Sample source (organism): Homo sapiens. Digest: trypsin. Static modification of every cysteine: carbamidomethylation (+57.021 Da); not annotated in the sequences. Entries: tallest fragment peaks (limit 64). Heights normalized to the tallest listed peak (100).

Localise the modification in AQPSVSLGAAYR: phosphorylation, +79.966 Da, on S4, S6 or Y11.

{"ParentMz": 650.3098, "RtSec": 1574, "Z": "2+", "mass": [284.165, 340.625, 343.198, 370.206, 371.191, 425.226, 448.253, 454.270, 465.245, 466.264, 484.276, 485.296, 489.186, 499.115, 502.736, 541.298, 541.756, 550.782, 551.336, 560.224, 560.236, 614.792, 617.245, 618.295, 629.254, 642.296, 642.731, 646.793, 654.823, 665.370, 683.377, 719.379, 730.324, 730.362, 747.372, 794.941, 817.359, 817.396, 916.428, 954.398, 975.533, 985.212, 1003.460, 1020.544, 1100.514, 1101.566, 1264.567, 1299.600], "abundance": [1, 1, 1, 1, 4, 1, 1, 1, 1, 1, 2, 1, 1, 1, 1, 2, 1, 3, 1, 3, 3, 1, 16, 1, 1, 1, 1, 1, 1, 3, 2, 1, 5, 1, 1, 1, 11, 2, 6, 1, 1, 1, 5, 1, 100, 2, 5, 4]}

Y11 carries the modification: AQPSVSLGAAY(ph)R. ion(s): y4 at 560.224, y5 at 617.245 and y6 at 730.324 | fits: Y11 | does not fit: S6. On the basis of y5 at 617.245, y7 at 817.359 and y8 at 916.428, the site that fits is Y11, not S4.

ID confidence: 99%
Peaks accounted for: [(489.186, "y3"), (560.224, "y4"), (617.245, "y5"), (730.324, "y6"), (817.359, "y7"), (916.428, "y8"), (1003.460, "y9"), (1100.514, "y10"), (614.792, "y11²⁺"), (683.377, "b7"), (541.756, "y10-H2O²⁺"), (465.245, "b5-H2O"), (665.370, "b7-H2O"), (371.191, "int. PSVS"), (484.276, "int. PSVSL"), (541.298, "int. PSVSLG")]